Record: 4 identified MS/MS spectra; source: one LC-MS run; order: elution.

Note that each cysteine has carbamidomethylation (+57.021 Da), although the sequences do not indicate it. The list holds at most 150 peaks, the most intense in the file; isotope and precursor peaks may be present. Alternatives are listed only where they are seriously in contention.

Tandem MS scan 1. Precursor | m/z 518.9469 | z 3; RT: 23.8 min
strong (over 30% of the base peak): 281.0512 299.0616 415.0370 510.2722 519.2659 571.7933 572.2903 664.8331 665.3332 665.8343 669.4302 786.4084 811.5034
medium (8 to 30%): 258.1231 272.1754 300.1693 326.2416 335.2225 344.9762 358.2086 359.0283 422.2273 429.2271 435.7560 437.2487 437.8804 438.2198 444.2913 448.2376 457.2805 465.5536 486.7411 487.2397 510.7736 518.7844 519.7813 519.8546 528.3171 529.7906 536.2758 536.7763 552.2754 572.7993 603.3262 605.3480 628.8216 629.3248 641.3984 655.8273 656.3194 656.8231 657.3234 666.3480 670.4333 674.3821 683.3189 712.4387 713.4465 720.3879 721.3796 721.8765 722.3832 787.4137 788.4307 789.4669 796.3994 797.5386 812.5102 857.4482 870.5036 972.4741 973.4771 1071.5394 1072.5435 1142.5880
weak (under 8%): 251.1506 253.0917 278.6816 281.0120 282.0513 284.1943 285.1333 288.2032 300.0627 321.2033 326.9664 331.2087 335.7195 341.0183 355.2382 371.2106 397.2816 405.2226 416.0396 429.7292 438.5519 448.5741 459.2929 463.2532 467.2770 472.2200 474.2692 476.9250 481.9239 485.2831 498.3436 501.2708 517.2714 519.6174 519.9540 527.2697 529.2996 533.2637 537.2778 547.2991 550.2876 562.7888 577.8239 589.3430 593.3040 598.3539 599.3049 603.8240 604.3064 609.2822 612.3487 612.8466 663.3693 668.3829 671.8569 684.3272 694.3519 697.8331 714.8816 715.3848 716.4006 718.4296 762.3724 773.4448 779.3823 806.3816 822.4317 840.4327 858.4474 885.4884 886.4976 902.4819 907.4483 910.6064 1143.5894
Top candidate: LLWAVDHGLQSTSK
Confidence: near certain, 99%
Alternatives: none
Elemental formula: C70H111N19O21 | Explained intensity: 34% | Bonds covered: 10 of 13
Explained peaks:
371.2106 → int(LWA)
422.2273 → y4
429.2271 → y8^2+
429.7292 → y8^2+ M+1
472.2200 → int(WAVD)
486.7411 → y9^2+
487.2397 → y9^2+ M+1
527.2697 → y10-18^2+
536.2758 → y10^2+
536.7763 → y10^2+ M+1
537.2778 → y10^2+ M+2
550.2876 → y5
562.7888 → y11-18^2+
571.7933 → y11^2+
572.2903 → y11^2+ M+1
655.8273 → y12-18^2+
656.3194 → y12-17^2+
656.8231 → y12-17^2+ M+1
657.3234 → y12-17^2+ M+2
663.3693 → y6
664.8331 → y12^2+
665.3332 → y12^2+ M+1
665.8343 → y12^2+ M+2
720.3879 → y7
721.3796 → y13^2+
721.8765 → y13^2+ M+1
722.3832 → y13^2+ M+2
857.4482 → y8
858.4474 → y8 M+1
972.4741 → y9
973.4771 → y9 M+1
1071.5394 → y10
1072.5435 → y10 M+1
1142.5880 → y11
1143.5894 → y11 M+1
Likely co-fragmented peptide: RLQSVSDVPLAGLAK/3 at m/z 518.64, with y5 459.2929, b4 485.2831, y7 669.4302, b7 786.4084

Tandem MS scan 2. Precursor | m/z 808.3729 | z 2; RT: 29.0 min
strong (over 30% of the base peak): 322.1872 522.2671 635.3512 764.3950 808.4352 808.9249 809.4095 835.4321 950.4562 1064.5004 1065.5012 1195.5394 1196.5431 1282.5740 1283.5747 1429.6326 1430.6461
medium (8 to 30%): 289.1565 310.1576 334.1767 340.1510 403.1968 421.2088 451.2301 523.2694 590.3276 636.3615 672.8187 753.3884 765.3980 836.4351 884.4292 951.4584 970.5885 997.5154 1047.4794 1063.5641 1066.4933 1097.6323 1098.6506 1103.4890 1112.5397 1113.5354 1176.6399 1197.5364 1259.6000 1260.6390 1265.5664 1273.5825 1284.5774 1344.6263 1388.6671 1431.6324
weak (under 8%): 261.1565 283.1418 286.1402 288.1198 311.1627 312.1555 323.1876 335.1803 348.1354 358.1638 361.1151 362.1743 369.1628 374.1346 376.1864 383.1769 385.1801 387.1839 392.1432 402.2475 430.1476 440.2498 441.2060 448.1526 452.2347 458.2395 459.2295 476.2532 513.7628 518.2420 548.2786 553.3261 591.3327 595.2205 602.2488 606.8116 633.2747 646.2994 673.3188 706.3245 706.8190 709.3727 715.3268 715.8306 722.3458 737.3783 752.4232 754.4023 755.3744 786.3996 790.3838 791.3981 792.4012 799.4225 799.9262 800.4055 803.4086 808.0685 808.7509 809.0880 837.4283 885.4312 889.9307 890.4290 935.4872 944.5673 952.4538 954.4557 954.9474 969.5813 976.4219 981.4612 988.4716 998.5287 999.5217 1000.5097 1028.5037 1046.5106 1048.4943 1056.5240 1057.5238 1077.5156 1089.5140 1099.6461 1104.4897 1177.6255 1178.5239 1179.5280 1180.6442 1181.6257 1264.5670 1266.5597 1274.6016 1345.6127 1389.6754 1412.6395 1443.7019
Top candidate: SVFSMNDAEIAEFR
Confidence: near certain, 99%
Alternatives: none
Elemental formula: C70H106N18O24S | Explained intensity: 53% | Bonds covered: 11 of 13 | Organism: Myxococcus xanthus
Explained peaks:
322.1872 → y2
323.1876 → y2 M+1
334.1767 → b3
335.1803 → b3 M+1
361.1151 → int(MND)
403.1968 → b4-18
421.2088 → b4
448.1526 → int(SMND)
451.2301 → y3
452.2347 → y3 M+1
522.2671 → y4
523.2694 → y4 M+1
633.2747 → y11-17^2+
635.3512 → y5
706.3245 → y12-18^2+
715.3268 → y12^2+
715.8306 → y12^2+ M+1
764.3950 → y6
765.3980 → y6 M+1
835.4321 → y7
836.4351 → y7 M+1
950.4562 → y8
951.4584 → y8 M+1
952.4538 → y8 M+2
1047.4794 → y9-17
1064.5004 → y9
1065.5012 → y9 M+1
1178.5239 → y10-17
1179.5280 → y10-17 M+1
1195.5394 → y10
1196.5431 → y10 M+1
1197.5364 → y10 M+2
1264.5670 → y11-18
1282.5740 → y11
1283.5747 → y11 M+1
1284.5774 → y11 M+2
1429.6326 → y12
1430.6461 → y12 M+1
Likely co-fragmented peptide: EVEFDIMYGTGISR/2 at m/z 808.88, with b3 358.1638, y6 590.3276, y7 753.3884, y8 884.4292, y9 997.5154, y10 1112.5397

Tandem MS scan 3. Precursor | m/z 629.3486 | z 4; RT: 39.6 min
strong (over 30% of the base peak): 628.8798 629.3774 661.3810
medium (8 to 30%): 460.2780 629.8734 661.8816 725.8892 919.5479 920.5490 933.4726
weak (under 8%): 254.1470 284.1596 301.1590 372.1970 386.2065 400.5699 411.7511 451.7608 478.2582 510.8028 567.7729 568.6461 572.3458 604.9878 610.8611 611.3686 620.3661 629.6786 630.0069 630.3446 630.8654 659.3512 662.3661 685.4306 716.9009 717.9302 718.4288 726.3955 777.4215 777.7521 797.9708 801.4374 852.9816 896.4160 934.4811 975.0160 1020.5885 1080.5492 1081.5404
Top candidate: LAFSEKDAAFLTSLTPHLLNAVR
Confidence: very likely, 90%
Alternatives: none
Elemental formula: C115H184N30O33 | Explained intensity: 41% | Bonds covered: 10 of 22
Explained peaks:
386.2065 → int(KDAA)
411.7511 → y7^2+
451.7608 → y8-17^2+
460.2780 → y8^2+
510.8028 → y9^2+
572.3458 → y5
610.8611 → y11^2+
611.3686 → y11^2+ M+1
659.3512 → b6-17
661.3810 → y12^2+
661.8816 → y12^2+ M+1
685.4306 → y6
717.9302 → y13^2+
718.4288 → y13^2+ M+1
777.4215 → y21^3+
777.7521 → y21^3+ M+1
919.5479 → y8
920.5490 → y8 M+1
933.4726 → b9
934.4811 → b9 M+1
1020.5885 → y9
1080.5492 → b10

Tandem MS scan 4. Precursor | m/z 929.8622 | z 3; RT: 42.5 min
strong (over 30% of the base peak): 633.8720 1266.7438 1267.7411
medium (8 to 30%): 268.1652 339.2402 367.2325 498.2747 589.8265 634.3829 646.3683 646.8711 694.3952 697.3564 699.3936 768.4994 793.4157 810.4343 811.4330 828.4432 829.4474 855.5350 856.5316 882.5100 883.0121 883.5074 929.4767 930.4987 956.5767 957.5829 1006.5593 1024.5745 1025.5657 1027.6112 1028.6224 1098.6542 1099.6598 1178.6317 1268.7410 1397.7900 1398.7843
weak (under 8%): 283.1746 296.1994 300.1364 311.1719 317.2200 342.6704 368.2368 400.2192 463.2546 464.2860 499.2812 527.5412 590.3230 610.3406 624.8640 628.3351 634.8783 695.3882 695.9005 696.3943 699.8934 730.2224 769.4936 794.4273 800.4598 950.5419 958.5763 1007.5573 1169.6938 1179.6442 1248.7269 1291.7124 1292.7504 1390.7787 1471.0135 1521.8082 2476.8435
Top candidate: VTLNAESLPVPGLVMPAAATSPLQLLGK
Confidence: near certain, 99%
Alternatives: none
Elemental formula: C126H215N31O37S | Explained intensity: 76% | Bonds covered: 14 of 27
Explained peaks:
268.1652 → int(PGL)
296.1994 → b3-18
300.1364 → int(MPA)
311.1719 → int(PAAA)
317.2200 → y3
367.2325 → int(VPGL)
368.2368 → int(VPGL) M+1
400.2192 → int(TLNA)
464.2860 → int(PVPGL)
498.2747 → int(PGLVM)
499.2812 → int(PGLVM) M+1
624.8640 → y13-18^2+
628.3351 → b6
633.8720 → y13^2+
697.3564 → b7-18
699.3936 → y14^2+
699.8934 → y14^2+ M+1
768.4994 → y7
810.4343 → b8-18
811.4330 → b8-18 M+1
828.4432 → b8
829.4474 → b8 M+1
855.5350 → y8
856.5316 → y8 M+1
882.5100 → y18^2+
883.0121 → y18^2+ M+1
883.5074 → y18^2+ M+2
956.5767 → y9
957.5829 → y9 M+1
1006.5593 → b10-18
1007.5573 → b10-18 M+1
1024.5745 → b10
1027.6112 → y10
1028.6224 → y10 M+1
1098.6542 → y11
1099.6598 → y11 M+1
1169.6938 → y12
1178.6317 → b12
1179.6442 → b12 M+1
1248.7269 → y13-18
1266.7438 → y13
1267.7411 → y13 M+1
1268.7410 → y13 M+2
1291.7124 → b13
1390.7787 → b14
1397.7900 → y14
1398.7843 → y14 M+1
1521.8082 → b15

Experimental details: Taxon: Myxococcus xanthus. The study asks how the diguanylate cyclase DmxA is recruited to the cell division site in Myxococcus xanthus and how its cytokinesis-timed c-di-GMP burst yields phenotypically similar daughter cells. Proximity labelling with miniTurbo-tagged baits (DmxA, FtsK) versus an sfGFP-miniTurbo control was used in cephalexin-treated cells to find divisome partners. The sample: material: cells; treatment: biotin 100 µM and cephalexin 35 µg/ml; time: 4 h; medium: 1% CTT liquid medium; extract: streptavidin enrichment of biotinylated proteins, on-bead tryptic digest. Digestion was done with trypsin. Instrument: Orbitrap Exploris 480 (fragmentation by HCD).